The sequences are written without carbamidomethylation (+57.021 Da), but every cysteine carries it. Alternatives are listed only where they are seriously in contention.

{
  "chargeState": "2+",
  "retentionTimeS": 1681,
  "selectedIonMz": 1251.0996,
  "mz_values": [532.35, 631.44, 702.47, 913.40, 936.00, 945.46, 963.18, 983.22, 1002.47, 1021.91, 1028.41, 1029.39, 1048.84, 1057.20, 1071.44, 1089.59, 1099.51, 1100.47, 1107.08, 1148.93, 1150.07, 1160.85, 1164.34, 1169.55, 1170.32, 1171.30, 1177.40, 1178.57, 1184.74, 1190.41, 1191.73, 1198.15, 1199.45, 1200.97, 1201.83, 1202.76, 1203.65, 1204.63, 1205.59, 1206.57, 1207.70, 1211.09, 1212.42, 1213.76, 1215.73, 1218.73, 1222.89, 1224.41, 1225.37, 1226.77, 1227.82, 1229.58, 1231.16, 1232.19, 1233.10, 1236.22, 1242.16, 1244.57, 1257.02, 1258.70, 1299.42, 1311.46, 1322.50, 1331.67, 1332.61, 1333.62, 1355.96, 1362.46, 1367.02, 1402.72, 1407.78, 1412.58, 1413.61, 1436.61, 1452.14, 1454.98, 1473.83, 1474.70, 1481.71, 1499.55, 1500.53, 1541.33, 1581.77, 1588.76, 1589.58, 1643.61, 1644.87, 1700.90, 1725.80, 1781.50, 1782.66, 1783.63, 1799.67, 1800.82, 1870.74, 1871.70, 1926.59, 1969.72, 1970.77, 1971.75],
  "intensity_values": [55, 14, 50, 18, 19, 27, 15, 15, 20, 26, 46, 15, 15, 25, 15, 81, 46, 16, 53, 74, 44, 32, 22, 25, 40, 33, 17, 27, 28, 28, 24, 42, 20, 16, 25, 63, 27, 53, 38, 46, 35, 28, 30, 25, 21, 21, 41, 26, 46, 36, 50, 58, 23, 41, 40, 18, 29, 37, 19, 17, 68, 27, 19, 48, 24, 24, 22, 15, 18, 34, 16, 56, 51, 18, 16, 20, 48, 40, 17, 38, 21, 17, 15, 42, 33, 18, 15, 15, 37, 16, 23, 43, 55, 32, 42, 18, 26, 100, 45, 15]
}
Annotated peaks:
1969.72  b21
1089.59  y12
1299.42  b13
1202.76  y13
1412.58  b14
1799.67  b19
532.35  y5
1413.61  b14 isotope
702.47  y7
1473.83  y16
1331.67  y14
1028.41  b10
1099.51  b11
1970.77  b21 isotope
1870.74  b20
1588.76  y17
1170.32  b12
1474.70  y16 isotope
1499.55  b15
1725.80  y18
1402.72  y15
1589.58  y17 isotope
1171.30  b12 isotope
1800.82  b19 isotope
1242.16  precursor-H2O++
1184.74  y13-H2O
945.46  y10
1203.65  y13 isotope
1057.20  y22++
1332.61  y14 isotope
1164.34  y24++
1500.53  b15 isotope
1002.47  y11
1643.61  b17
1871.70  b20 isotope
913.40  b9
1481.71  b15-H2O
1100.47  b11 isotope
1029.39  b10 isotope
1700.90  b18
1071.44  a11
631.44  y6
Peptide: SSDVAVCGHDAAELSGSGVAVGLQSK (confidence 99%)
Mods: only the fixed ones | Elemental formula: C102H169N31O40S | Monoisotopic mass: 2500.1864 Da | Precursor mass error: -0.7 ppm | Cleavages seen: 16 of 25 | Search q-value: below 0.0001 | From protein: Propanediol dehydratase (pduD, A0A0U3G516) | Protein positions: 108-133 | Observed mass: 2500.185 Da | Order not shown by the fragments: D3-V4, A5-G8, G22-K26

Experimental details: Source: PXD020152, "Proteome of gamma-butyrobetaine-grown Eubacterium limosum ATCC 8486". Organism(s): Eubacterium limosum. The sample: strain: ATCC 8486; genome: CP019962.1; material: cells; treatment: gamma-butyrobetaine as growth substrate; dose: 50 mM; medium: defined anaerobic low salt medium. Cleaved with trypsin. Data were collected on Orbitrap Fusion. Fragment m/z values are accurate only to about 0.5.